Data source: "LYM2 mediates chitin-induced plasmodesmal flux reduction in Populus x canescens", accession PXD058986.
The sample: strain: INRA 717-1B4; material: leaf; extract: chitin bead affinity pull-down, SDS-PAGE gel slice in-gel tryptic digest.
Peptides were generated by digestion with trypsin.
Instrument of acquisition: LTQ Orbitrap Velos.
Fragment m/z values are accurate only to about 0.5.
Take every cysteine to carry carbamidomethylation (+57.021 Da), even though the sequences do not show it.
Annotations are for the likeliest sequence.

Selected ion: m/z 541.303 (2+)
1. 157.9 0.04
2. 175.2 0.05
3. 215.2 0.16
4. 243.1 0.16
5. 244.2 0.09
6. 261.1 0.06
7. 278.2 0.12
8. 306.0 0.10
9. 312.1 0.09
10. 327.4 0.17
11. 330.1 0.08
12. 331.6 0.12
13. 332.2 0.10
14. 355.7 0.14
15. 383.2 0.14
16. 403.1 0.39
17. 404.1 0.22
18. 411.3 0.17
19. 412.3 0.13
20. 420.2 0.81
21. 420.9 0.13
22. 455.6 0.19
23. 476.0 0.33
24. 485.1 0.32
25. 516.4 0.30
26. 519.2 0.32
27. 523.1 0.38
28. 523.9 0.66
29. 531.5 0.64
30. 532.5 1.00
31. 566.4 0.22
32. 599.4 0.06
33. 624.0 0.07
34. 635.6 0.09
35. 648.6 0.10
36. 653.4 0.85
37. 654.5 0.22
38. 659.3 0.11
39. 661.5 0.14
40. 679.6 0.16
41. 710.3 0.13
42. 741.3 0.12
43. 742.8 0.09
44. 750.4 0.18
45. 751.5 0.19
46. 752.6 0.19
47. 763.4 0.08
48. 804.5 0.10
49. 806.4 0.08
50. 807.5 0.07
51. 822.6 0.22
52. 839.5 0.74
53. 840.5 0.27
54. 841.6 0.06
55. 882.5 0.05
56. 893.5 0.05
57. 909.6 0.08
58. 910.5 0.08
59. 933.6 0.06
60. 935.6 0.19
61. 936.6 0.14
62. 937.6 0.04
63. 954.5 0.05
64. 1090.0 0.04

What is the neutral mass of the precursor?
Neutral mass: 1080.591 Da; formula: (m/z − 1.00728) × 2.

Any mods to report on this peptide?
Modifications to report: none.

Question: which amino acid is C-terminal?
It is lysine (K).

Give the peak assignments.
  261.1 y(2)
  332.2 y(3)
  403.1 y(4)
  516.4 y(5)
  653.4 y(6)
  327.4 y(6)^2
  839.5 y(8)
  420.2 y(8)^2
  485.1 y(9)^2
  243.1 b(2)
  330.1 b(3)
  566.4 b(5)
  679.6 b(6)
  750.4 b(7)
  935.6 b(9)
  822.6 y(8)-NH3
  476.0 y(9)-H2O^2
  312.1 b(3)-H2O
  661.5 b(6)-H2O
  215.2 a(2)
  532.5 precursor-H2O^2
  654.5 y(6) 13C
  840.5 y(8) 13C
  936.6 b(9) 13C

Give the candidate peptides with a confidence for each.
LESVHIAANK, 99%

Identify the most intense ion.
m/z 532.5 is due to precursor-H2O^2, that is, the whole peptide after loss of water.